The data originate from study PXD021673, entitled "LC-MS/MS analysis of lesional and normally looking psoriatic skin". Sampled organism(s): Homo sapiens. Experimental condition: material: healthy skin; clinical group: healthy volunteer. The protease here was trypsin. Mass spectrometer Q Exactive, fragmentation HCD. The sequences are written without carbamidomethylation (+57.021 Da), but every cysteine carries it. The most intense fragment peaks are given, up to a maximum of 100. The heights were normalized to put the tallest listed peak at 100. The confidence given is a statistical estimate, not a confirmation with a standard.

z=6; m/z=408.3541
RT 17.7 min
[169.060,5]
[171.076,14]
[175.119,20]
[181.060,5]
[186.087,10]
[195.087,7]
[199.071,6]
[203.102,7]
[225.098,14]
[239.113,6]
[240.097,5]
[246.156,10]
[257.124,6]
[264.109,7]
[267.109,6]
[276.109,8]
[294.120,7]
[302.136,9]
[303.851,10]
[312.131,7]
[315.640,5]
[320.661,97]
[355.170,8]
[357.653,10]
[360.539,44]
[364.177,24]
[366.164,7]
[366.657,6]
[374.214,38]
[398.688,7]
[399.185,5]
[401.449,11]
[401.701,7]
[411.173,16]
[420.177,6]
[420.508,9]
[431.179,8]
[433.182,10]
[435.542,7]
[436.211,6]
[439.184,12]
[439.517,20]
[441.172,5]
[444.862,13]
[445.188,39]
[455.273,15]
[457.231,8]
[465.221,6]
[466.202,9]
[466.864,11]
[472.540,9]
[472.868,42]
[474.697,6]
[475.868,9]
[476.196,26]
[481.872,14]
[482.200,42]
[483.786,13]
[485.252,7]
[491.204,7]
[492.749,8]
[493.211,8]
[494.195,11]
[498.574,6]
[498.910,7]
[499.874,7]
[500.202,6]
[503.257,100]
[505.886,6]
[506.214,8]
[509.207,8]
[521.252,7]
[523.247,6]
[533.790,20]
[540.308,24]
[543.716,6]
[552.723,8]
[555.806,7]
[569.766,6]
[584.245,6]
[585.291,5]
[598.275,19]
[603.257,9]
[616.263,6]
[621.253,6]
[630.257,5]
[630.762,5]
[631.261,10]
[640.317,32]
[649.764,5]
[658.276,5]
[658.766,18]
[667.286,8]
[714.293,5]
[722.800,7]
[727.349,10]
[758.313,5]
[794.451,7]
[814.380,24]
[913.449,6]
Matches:
* QSGTHHTESSSHGQAVSSHEQAR | 99%
Modifications: none; Molecular formula: C96H149N37O39; Monoisotopic mass: 2444.0813 Da; Bond coverage: 14 of 22; Taxon: Homo sapiens; Precursor neutral mass: 2444.081 Da
Fragment annotation:
* 175.12 = y1
* 186.09 = internal GQ
* 195.09 = internal HG
* 199.07 = b2-NH3
* 225.10 = internal SH
* 239.11 = internal TH
* 246.16 = y2
* 257.12 = internal GQA
* 267.11 = internal HE
* 294.12 = internal SSH-H2O
* 312.13 = internal SSH
* 315.64 = b6-H2O++
* 320.66 = y5++
* 355.17 = y6-H2O++
* 364.18 = y6++
* 366.16 = b7-H2O++
* 366.66 = b7-NH3++
* 374.21 = y3
* 398.69 = y7-H2O++
* 399.19 = y7-NH3++
* 431.18 = b8-NH3++
* 436.21 = y12+++
* 441.17 = internal SSHE
* 445.19 = b13+++
* 457.23 = y8++
* 465.22 = y13+++
* 466.20 = internal HEQA
* 474.70 = b9-NH3++
* 482.20 = internal SHEQ
* 485.25 = y4-H2O
* 492.75 = y9++
* 493.21 = b5-H2O
* 494.20 = b5-NH3
* 503.26 = y4
* 523.25 = y15+++
* 585.29 = y11++
* 630.26 = b12-NH3++
* 630.76 = b12-NH3++ iso1
* 631.26 = b6-NH3
* 640.32 = y5
* 658.28 = b13-H2O++
* 658.77 = b13-NH3++
* 667.29 = b13++
* 722.80 = b14-NH3++
* 727.35 = y6
* 758.31 = b15-NH3++
* 814.38 = y7
* 913.45 = y8